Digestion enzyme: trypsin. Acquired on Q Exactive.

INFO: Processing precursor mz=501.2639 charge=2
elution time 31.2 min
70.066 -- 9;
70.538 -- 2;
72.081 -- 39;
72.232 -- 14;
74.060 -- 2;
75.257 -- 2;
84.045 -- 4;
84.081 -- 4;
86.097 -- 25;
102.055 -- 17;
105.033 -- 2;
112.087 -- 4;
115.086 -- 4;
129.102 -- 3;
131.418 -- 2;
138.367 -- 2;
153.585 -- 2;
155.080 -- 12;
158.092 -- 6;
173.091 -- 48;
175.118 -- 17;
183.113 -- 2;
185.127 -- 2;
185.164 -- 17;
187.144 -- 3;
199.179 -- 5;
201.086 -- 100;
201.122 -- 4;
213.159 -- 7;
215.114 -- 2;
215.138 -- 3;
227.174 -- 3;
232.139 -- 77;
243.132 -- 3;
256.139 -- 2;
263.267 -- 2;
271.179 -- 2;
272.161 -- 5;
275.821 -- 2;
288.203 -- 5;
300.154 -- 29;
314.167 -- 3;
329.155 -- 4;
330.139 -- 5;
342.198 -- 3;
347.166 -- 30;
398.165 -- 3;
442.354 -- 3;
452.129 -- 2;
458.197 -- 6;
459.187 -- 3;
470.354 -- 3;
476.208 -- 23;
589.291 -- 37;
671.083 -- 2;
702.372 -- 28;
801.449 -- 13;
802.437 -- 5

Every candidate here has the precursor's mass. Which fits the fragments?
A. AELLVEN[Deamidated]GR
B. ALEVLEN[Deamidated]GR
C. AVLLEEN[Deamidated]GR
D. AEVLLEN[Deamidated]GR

D

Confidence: 99%
Ion assignments:
m/z 201.086: b2
m/z 232.139: y2
m/z 173.091: a2
m/z 72.081: imm V
m/z 589.291: y5
m/z 347.166: y3
m/z 300.154: b3
m/z 702.372: y6
m/z 86.097: imm L/I
m/z 476.208: y4
m/z 175.118: y1
m/z 185.164: int(VL-28)
m/z 102.055: imm E
m/z 801.449: y7
m/z 213.159: int(VL)
m/z 458.197: y4-18
m/z 158.092: y1-17
m/z 272.161: a3
m/z 330.139: y3-17
m/z 199.179: int(LL-28)
m/z 112.087: imm R-17
m/z 329.155: y3-18
m/z 84.045: imm E-18
m/z 243.132: int(LE)
m/z 215.138: int(LE-28)
m/z 227.174: int(LL)
m/z 342.198: int(EVL)
m/z 215.114: y2-17